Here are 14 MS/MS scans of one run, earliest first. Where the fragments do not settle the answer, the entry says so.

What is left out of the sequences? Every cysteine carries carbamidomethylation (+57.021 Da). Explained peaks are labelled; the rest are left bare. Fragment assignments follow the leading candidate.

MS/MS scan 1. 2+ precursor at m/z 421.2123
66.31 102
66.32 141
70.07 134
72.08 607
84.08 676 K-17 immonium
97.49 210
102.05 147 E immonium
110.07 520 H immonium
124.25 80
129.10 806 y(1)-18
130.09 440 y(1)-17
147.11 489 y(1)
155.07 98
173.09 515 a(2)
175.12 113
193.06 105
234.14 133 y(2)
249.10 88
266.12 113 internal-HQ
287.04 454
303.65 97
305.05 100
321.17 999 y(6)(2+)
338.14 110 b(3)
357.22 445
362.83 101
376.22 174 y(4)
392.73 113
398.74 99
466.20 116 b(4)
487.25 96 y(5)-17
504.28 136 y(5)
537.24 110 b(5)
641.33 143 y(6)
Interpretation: AEHQAASK - 99%
Chemical formula: C34H56N12O13
Precursor error: +1.3 ppm
Explained intensity: 65%

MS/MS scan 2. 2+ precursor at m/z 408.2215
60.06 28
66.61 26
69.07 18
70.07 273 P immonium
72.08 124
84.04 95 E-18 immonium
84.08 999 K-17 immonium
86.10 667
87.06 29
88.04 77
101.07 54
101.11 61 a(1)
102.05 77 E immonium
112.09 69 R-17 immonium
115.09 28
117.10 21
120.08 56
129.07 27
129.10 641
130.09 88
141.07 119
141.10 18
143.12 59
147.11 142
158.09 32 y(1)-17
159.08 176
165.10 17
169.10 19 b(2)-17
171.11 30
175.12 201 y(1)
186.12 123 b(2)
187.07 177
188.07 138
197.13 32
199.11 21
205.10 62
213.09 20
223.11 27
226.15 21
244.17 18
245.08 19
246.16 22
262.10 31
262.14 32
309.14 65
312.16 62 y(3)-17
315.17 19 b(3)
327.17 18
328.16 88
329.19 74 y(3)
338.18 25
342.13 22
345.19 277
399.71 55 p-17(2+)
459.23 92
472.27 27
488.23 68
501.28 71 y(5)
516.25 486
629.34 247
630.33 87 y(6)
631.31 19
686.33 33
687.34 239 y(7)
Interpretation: KGETAPGR - 99%
Chemical formula: C33H58N12O12
Precursor error: -1.6 ppm
Explained intensity: 36%

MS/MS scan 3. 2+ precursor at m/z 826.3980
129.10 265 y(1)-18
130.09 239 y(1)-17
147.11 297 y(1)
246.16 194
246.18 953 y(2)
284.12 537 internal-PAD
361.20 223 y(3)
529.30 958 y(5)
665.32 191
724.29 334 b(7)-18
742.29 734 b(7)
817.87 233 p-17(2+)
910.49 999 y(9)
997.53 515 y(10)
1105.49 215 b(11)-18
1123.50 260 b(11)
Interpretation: ETGTEHSPGVQPADVK - 90%
Chemical formula: C69H110N20O27
Precursor error: -2.1 ppm
Explained intensity: 95%

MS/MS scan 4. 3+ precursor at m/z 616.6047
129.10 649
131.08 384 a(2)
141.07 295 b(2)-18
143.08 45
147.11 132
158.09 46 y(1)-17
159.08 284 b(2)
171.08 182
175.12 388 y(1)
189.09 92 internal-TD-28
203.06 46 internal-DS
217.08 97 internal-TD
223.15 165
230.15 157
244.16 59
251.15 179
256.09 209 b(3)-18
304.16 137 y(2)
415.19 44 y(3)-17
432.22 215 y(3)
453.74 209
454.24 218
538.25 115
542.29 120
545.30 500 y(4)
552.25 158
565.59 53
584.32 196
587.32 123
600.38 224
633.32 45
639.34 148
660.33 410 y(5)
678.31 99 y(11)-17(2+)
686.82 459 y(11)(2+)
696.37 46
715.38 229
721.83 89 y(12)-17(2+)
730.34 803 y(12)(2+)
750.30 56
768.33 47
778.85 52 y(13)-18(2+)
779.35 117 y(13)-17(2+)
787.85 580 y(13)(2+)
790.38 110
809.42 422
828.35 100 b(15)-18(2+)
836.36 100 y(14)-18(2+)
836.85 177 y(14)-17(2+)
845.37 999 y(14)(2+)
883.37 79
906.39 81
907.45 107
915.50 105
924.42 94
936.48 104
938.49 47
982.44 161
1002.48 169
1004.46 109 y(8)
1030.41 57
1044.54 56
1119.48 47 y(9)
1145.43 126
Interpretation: GTDDSPRDSQEDLQER - 99%
Chemical formula: C71H114N24O34
Precursor error: -0.4 ppm
Explained intensity: 57%
Protein match: Transcription elongation factor A like 5 (TCEAL5, F6XD25)

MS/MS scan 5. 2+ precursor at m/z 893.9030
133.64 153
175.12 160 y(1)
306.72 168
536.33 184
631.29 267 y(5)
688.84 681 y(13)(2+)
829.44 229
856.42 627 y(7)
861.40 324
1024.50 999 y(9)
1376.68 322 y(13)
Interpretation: T[+79.9663]QTPPASPAPQPTEER - 50% / TQT[+79.9663]PPASPAPQPTEER - 40%
Protein match: Src substrate cortactin (CTTN, A0A1D5RDP4)

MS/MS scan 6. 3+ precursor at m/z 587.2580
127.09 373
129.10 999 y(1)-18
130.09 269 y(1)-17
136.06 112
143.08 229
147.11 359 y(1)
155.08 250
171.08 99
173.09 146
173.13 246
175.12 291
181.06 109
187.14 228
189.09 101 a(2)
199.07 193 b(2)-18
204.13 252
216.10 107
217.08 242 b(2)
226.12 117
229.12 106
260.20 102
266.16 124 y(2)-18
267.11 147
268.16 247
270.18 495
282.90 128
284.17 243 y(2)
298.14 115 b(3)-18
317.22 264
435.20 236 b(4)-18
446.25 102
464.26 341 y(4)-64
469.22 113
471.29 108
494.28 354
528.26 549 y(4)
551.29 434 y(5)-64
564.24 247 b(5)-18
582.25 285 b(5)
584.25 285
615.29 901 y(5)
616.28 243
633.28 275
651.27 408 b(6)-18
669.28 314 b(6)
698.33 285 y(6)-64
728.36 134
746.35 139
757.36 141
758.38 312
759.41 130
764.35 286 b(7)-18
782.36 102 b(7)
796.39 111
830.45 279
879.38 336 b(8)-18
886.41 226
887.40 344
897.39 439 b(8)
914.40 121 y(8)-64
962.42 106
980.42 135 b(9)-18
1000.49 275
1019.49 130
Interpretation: ESVHESIDTM[+15.9949]SPM[+15.9949]HK - 99%
Chemical formula: C71H114N20O28S2
Precursor error: -1.8 ppm
Explained intensity: 51%

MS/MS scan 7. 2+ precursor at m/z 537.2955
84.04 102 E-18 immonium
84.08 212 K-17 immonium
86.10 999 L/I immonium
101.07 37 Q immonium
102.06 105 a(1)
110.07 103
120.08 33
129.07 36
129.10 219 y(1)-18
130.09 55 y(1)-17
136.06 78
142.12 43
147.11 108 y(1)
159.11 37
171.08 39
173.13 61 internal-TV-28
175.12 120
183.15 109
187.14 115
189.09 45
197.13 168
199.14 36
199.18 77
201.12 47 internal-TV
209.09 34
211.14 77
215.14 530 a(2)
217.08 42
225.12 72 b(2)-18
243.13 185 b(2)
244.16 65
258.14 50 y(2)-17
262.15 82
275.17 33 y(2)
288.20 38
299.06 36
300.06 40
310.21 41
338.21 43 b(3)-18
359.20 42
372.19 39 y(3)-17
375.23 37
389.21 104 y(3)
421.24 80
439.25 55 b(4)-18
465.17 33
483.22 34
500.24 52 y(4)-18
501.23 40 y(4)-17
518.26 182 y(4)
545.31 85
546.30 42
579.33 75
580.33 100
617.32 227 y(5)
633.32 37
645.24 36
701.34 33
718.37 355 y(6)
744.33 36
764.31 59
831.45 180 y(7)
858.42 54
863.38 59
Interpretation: ELLTVENQK - 99%
Chemical formula: C46H80N12O17
Precursor error: +0.0 ppm
Explained intensity: 64%

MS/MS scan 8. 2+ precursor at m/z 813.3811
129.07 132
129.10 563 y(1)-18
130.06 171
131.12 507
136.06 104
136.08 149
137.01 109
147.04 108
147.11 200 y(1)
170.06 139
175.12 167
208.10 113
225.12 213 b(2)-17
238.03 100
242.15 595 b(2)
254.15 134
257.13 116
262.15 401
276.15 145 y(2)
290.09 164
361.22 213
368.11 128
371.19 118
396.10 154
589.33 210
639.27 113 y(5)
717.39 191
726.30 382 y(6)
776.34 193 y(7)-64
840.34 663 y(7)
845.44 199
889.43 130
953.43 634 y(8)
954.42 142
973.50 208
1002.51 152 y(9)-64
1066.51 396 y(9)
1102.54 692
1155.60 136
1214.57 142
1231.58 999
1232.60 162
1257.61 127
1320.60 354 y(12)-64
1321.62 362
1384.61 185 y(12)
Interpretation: LQGNM[+15.9949]LLNSSM[+15.9949]EEK - 99%
Chemical formula: C65H112N18O26S2
Precursor error: +2.5 ppm
Explained intensity: 41%

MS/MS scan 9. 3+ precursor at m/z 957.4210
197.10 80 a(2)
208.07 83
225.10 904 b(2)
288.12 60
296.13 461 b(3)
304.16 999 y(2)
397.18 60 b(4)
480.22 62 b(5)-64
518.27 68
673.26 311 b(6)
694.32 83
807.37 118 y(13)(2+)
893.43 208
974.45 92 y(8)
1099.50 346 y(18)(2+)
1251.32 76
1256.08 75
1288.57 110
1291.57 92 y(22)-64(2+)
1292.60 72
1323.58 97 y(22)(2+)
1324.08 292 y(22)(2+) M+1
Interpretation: SHATM[+15.9949]EPEQTEPEQREPTPYPDER - 90%
Chemical formula: C119H180N34O47S
Precursor error: -1.7 ppm
Explained intensity: 82%

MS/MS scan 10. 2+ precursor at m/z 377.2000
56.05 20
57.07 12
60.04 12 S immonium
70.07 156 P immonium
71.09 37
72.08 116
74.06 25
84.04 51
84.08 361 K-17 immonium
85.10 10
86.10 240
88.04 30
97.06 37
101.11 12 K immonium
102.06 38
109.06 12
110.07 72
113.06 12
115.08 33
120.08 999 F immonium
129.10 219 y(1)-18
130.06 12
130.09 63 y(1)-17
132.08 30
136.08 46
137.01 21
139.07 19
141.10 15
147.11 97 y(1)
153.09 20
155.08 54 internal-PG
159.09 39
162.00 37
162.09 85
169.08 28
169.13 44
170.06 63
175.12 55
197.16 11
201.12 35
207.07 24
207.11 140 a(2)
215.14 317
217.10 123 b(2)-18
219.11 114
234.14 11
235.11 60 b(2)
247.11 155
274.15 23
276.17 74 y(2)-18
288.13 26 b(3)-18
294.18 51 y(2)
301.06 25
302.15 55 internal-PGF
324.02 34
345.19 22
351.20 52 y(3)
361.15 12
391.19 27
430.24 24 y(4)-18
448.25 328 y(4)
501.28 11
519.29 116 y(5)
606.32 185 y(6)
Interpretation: FSAPGFK - 99%
Chemical formula: C37H52N8O9
Precursor error: -0.4 ppm
Explained intensity: 61%

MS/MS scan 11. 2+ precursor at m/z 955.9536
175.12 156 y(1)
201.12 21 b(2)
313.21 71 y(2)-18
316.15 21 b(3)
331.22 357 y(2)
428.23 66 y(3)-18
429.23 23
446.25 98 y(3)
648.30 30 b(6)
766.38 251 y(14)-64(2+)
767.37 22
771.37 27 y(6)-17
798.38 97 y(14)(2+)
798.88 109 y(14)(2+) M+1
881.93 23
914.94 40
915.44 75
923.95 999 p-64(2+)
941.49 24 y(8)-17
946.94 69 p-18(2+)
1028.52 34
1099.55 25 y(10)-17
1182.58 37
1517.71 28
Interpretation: ISDFGQM[+15.9949]ASGLNIDDRR - 90%
Chemical formula: C78H127N25O29S
Precursor error: -1.3 ppm
Explained intensity: 90%

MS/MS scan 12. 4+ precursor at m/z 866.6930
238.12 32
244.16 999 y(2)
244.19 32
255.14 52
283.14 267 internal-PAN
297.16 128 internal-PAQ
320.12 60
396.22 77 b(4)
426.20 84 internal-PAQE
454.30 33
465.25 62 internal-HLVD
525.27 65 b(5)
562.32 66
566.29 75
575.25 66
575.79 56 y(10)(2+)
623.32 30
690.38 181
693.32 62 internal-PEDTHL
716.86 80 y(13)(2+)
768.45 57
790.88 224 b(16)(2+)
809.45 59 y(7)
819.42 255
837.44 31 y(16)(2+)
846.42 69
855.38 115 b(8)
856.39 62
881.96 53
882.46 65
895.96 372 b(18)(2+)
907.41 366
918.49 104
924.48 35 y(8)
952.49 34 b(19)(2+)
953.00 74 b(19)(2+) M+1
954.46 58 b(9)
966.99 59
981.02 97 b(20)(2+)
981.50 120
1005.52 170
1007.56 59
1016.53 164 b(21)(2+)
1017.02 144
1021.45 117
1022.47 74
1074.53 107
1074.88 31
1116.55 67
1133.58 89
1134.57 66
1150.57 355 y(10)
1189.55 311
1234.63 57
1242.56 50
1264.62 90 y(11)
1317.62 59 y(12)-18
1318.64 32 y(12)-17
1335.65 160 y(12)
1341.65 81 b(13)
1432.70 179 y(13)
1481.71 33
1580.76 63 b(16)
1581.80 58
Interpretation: VPAQESQDVSGSRPAAPLIGAPANPEDTHLVDPK - 90%
Chemical formula: C149H239N43O52
Precursor error: +1.4 ppm
Explained intensity: 56%
Protein match: Cyclin-dependent kinase inhibitor 1B (CDKN1B, A0A1D5RC88)

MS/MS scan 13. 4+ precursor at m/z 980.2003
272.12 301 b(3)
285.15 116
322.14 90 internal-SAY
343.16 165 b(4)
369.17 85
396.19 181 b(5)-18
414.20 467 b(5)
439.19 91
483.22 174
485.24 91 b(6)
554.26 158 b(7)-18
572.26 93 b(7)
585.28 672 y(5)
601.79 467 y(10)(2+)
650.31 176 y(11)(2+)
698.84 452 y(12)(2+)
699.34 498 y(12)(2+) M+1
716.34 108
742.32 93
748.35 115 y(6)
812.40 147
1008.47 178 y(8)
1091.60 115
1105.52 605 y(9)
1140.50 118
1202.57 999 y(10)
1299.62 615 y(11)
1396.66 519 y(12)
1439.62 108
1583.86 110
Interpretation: AAEAAASAYYNPGNPHNVYM[+15.9949]PTSQPPPPPYYPPEDK - 90%
Chemical formula: C178H249N43O56S
Precursor error: +1.1 ppm
Explained intensity: 84%

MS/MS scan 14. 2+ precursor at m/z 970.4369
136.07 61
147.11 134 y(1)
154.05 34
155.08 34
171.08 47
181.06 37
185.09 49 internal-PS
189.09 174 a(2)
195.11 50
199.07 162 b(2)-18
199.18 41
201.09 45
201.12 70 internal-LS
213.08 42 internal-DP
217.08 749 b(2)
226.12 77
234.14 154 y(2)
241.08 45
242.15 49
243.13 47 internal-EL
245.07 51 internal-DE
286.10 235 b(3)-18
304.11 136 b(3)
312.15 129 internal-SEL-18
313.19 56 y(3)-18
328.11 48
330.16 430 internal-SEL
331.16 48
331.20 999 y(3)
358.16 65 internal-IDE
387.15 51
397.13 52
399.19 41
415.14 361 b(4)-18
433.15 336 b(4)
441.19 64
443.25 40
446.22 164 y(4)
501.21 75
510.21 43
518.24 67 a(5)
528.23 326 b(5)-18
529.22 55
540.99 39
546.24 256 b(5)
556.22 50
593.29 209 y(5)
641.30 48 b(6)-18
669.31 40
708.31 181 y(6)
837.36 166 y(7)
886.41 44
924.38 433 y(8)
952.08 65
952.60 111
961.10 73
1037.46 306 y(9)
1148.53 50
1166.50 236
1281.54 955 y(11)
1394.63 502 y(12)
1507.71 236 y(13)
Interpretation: SESELIDELSEDFDPSK - 99%
Chemical formula: C82H126N18O36
Precursor error: +0.5 ppm
Explained intensity: 82%

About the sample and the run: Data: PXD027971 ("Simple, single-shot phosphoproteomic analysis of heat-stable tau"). The study's record names Macaca mulatta and Rattus norvegicus. Recorded for this sample: material: dorsolateral prefrontal cortex; time: 15.5 years of age; age group: young; extract: heat-stable fraction, total lysate (unenriched). For digestion, trypsin was used. MS instrument: Q Exactive.